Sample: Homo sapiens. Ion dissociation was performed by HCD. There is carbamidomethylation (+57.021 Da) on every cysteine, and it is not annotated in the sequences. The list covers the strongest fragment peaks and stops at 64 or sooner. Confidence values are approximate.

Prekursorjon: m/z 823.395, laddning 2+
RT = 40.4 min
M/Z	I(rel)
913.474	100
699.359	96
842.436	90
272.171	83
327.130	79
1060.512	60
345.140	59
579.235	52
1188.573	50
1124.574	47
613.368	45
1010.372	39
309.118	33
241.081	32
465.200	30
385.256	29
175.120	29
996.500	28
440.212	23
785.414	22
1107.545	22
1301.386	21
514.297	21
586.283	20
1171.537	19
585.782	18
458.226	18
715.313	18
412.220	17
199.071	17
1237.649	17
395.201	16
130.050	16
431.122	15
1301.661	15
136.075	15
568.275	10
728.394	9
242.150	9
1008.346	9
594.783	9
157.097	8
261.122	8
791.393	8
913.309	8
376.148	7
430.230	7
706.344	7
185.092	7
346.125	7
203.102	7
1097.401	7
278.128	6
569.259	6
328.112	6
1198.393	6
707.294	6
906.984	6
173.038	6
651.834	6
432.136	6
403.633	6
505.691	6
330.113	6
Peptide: ESQIQM(+15.99)AGGDVELPR, 99%
Chemical formula: C67H112N20O26S | Theoretical neutral mass: 1644.7777 Da | Matched intensity: 63% | Stretches of unproven order: E1-Q3
Fragment annotation: y1 at 175.120; y2 at 272.171; y3 at 385.256; y4 at 514.297; y5 at 613.368; y6 at 728.394; y7 at 785.414; y8 at 842.436; y9 at 913.474; y10 at 1060.512; y11 at 1188.573; y11 2+ at 594.783; y12 at 1301.661; b3 at 345.140; b4 at 458.226; b5 at 586.283; y11-CH4SO at 1124.574; y11-NH3 at 1171.537; y11-H2O 2+ at 585.782; y12-CH4SO at 1237.649; b2-H2O at 199.071; b3-H2O at 327.130; b3-NH3 at 328.112; b4-H2O at 440.212; b5-H2O at 568.275; b5-NH3 at 569.259; b6-H2O at 715.313; a4 at 430.230; parent-CH4SO 2+ at 791.393; internal-QI at 242.150